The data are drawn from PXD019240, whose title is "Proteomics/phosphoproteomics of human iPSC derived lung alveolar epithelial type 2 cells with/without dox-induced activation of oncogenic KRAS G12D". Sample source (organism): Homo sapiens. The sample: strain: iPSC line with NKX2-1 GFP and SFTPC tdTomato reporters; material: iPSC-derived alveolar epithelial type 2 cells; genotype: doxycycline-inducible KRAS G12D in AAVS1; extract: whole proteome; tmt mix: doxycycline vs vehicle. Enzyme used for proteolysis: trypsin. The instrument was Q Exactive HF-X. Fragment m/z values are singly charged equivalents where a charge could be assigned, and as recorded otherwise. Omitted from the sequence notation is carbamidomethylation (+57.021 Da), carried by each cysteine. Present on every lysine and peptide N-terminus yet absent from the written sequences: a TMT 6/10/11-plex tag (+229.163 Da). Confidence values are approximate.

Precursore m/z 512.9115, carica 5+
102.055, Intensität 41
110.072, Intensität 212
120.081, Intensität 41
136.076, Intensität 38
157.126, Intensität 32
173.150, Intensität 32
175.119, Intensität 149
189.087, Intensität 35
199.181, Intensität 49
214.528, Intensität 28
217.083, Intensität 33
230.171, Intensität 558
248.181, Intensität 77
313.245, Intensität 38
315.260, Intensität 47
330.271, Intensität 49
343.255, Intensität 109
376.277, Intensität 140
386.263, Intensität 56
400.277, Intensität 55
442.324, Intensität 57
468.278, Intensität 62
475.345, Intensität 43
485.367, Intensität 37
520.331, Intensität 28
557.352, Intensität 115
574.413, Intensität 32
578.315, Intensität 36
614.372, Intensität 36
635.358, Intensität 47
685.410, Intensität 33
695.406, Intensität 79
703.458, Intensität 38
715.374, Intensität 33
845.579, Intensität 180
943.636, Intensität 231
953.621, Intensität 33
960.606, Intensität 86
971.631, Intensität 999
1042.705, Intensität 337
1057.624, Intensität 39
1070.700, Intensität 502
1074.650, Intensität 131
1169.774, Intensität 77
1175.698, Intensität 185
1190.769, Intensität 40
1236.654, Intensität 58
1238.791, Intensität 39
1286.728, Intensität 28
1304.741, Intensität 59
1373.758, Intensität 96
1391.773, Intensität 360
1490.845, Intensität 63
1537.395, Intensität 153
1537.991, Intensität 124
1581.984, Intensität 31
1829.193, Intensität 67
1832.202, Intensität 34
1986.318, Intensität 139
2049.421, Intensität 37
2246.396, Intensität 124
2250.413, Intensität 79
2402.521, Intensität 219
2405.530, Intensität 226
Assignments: 175.119 -> y1 +R, 845.579 -> y5, 960.606 -> y6 +D, 1074.650 -> y7 +N, 1175.698 -> y8 +T, 1304.741 -> y9 +E, 1391.773 -> y10 +S, 1490.845 -> y11 +V, 343.255 -> b1 +I, 442.324 -> b2 +V, 557.352 -> b3 +D, 614.372 -> b4 +G, 971.631 -> b5 +K, 1070.700 -> b6 +V, 1169.774 -> b7 +V, 1057.624 -> y7-NH3, 1286.728 -> y9-H2O, 1373.758 -> y10-H2O, 953.621 -> b5-H2O, 1238.791 -> b8-H2O, 315.260 -> a1, 943.636 -> a5, 1042.705 -> a6, 189.087 -> SE-CO internal, 217.083 -> SE internal, 102.055 -> imm(E), 230.171 -> tag ion
Possible sequences: {"IVDGKVVSETNDTKVLR": "99%"}
Modified residues: only the fixed ones; Formula: C104[13C]12H201N26[15N]3O34; Bonds covered: 13 of 16; Protein: Keratin, type I cytoskeletal 18 (KRT18, P05783); Precursor neutral mass: 2559.521 Da